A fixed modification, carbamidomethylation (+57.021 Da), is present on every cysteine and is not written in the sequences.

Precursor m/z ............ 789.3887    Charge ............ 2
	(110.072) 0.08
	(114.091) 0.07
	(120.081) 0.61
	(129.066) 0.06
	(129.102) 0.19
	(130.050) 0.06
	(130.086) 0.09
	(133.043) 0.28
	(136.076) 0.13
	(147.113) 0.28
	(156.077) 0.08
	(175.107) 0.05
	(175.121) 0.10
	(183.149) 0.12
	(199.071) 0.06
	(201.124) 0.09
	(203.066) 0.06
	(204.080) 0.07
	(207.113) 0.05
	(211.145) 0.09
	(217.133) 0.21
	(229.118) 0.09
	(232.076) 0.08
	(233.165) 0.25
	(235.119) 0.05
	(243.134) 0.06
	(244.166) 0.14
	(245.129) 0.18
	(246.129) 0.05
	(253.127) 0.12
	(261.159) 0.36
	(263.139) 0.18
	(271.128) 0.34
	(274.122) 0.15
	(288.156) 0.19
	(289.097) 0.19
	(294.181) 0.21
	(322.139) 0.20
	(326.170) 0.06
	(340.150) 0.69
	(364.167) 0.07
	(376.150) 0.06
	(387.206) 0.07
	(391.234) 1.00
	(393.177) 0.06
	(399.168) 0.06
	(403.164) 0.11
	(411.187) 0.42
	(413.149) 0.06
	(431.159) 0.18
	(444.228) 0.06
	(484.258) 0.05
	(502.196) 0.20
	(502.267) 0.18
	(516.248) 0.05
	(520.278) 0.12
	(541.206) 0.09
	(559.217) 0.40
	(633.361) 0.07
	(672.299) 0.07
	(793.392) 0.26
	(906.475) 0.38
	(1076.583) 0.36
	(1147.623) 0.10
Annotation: {"y1+ +K": 147.113, "y2+ +F": 294.181, "y3+ +P": 391.234, "y4+ +E": 520.278, "y5+ +L": 633.361, "y6+ +C": 793.392, "y7+ +I": 906.475, "y9+ +GI": 1076.583, "y10+ +A": 1147.623, "b2+ +[+27.9949]-IE": 271.128, "b3+ +C": 431.159, "b4+ +A": 502.196, "b5+ +G": 559.217, "b6+ +I": 672.299, "y1-H2O+": 129.102, "y1-NH3+": 130.086, "y4-H2O+": 502.267, "b3-H2O+": 413.149, "b5-H2O+": 541.206, "a1+": 114.091, "a2+": 243.134, "a3+": 403.164, "internal AG": 129.066, "internal CA-CO": 204.080, "internal PF-CO": 217.133, "internal CA": 232.076, "internal PF": 245.129, "internal IC-CO": 246.129, "internal IC": 274.122, "internal CAG": 289.097, "internal IIC": 387.206, "internal GIIC": 444.228, "internal ICLE": 516.248, "imm. F": 120.081, "imm. C(cam)": 133.043}
Best candidate: [+27.9949]-IECAGIICLEPFK
Conf.: strong, 90%
Other possibilities: none in contention
Elemental formula: C70H112N16O21S2
Monoisotopic mass: 1576.7629 Da
Mass error: -0.1 ppm
Matched intensity: 63%
Bond coverage: 11 of 12
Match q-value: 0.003
Measured neutral mass: 1576.763 Da
Residues whose order the peaks leave open: I1-E2

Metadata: Species listed for the study: Spodoptera frugiperda and Trichoplusia ni. Conditions of this sample: strain: Sf21; material: cells; extract: tryptic peptides, high pH reversed-phase prefractionated; method: MaxQuant Andromeda peak list, HCD FTMS. Digested with trypsin. Fragment peaks have been charge-reduced to 1+ wherever their charge could be determined.